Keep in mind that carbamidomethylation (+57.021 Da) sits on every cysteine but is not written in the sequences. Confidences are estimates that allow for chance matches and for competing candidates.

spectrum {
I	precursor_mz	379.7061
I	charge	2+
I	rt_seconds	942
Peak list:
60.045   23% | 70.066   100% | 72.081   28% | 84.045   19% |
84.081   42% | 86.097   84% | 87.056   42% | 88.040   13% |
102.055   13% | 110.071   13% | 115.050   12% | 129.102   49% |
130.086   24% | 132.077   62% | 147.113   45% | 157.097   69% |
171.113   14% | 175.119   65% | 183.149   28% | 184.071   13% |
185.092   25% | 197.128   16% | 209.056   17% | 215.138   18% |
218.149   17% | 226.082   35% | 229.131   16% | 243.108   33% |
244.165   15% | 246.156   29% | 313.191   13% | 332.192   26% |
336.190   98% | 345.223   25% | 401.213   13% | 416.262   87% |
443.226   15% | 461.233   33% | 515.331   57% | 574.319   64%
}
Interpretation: SPLENAK
Posterior probability: 99%
Modifications: none | Error: +0.8 ppm | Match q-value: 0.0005 | Observed mass: 757.398 Da | Order not fixed by the main ion series: none
Peak assignments: 70.07 is imm(P) | 336.19 is y6^2+ | 86.10 is imm(L/I) | 157.10 is a2 | 574.32 is y5 | 129.10 is y1-H2O | 147.11 is y1 | 84.08 is imm(K-NH3) | 87.06 is imm(N) | 461.23 is y4 | 332.19 is y3 | 185.09 is b2 | 130.09 is y1-NH3 | 60.05 is a1 | 84.05 is imm(E-H2O) | 218.15 is y2 | 443.23 is y4-H2O | 102.06 is imm(E)

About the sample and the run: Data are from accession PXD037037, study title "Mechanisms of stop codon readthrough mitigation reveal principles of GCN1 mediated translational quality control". Species listed for the study: Caenorhabditis elegans and Homo sapiens. Worm lysates were used for GFP-Trap or UV-crosslinked biotinylated-probe mRNA pull-down. Bound proteins were digested on-bead with the iST kit (trypsin) and measured label-free on a Q Exactive HF. The sample was digested using trypsin. The mass spectrometer used was Q Exactive HF, with HCD as the fragmentation method.